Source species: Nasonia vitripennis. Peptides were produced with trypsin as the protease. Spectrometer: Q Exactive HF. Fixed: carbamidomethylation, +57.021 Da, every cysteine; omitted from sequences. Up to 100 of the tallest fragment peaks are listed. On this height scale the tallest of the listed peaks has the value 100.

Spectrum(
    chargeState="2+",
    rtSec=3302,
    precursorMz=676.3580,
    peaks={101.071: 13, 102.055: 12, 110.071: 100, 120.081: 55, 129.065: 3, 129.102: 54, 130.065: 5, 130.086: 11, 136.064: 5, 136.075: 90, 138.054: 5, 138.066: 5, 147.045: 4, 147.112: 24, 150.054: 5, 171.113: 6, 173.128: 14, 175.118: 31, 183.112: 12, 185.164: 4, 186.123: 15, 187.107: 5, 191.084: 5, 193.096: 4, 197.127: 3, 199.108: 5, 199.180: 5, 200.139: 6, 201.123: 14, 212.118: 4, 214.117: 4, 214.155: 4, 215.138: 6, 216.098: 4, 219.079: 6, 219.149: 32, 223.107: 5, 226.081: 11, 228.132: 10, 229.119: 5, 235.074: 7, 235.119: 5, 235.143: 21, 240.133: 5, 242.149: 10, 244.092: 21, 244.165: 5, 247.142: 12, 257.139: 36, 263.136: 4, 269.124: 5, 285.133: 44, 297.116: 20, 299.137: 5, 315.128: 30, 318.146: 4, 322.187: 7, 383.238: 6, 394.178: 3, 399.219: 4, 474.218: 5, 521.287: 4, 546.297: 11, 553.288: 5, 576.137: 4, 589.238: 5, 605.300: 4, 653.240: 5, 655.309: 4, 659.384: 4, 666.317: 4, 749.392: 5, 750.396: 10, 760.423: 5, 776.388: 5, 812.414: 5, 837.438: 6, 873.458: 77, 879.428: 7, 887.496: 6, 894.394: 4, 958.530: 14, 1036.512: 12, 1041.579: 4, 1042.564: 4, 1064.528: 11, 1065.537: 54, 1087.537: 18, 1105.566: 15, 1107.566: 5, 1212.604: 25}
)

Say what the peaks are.
110.071 immonium H, 136.075 immonium Y, 120.081 immonium F, 129.102 y_1-H2O, 219.149 a_2, 147.112 y_1, 1105.566 y_9, 958.530 y_8, 247.142 b_2, 546.297 y_4, 130.086 y_1-NH3, 887.496 y_7, 383.238 y_3, 553.288 y_9++, 521.287 y_9-CH4SO++, 318.146 internal VM[+15.9949]A, 659.384 y_5, 394.178 b_3

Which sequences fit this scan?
{"FVM[+15.9949]ADILYHVK": 0.99}

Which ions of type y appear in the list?
y1, y3, y4, y5, y7, y8 and y9.

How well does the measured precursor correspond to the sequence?
Calculated m/z: 676.3576; error: +0.6 ppm.